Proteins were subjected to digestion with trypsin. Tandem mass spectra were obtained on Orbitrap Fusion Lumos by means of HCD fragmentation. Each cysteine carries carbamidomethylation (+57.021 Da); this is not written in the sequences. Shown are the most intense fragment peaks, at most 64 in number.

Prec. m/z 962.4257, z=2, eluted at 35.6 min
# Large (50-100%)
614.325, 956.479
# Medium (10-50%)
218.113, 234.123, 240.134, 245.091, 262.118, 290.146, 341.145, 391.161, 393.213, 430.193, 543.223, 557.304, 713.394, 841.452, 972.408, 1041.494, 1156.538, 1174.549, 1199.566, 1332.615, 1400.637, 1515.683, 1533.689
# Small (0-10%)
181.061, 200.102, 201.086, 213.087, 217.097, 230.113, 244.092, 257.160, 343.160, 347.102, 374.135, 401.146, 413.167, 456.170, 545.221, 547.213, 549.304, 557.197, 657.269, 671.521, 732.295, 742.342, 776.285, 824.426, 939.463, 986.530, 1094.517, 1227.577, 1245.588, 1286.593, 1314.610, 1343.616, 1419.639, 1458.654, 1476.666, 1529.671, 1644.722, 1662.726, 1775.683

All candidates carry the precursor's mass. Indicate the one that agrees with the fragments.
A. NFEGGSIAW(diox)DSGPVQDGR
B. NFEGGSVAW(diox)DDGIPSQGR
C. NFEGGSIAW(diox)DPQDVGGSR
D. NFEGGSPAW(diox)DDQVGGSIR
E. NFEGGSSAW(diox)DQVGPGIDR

Answer E: NFEGGSSAW(diox)DQVGPGIDR. Series b and y, matched ions: 7 for A, 7 for B, 7 for C, 7 for D and 15 for E.

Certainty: 0.90
Peak annotations: y(2) 290.146, y(5) 557.304, y(6) 614.325, y(7) 713.394, y(8) 841.452, y(9) 956.479, y(10) 1174.549, y(11) 1245.588, y(12) 1332.615, y(13) 1419.639, y(14) 1476.666, y(15) 1533.689, y(16) 1662.726, b(2) 262.118, b(3) 391.161, y(8)-NH3 824.426, y(10)-H2O 1156.538, y(11)-H2O 1227.577, y(12)-H2O 1314.610, y(14)-H2O 1458.654, y(15)-H2O 1515.683, y(16)-H2O 1644.722, b(2)-NH3 245.091, b(3)-NH3 374.135, b(8)-H2O 732.295, a(2) 234.123, internal DQ 244.092, internal DQV 343.160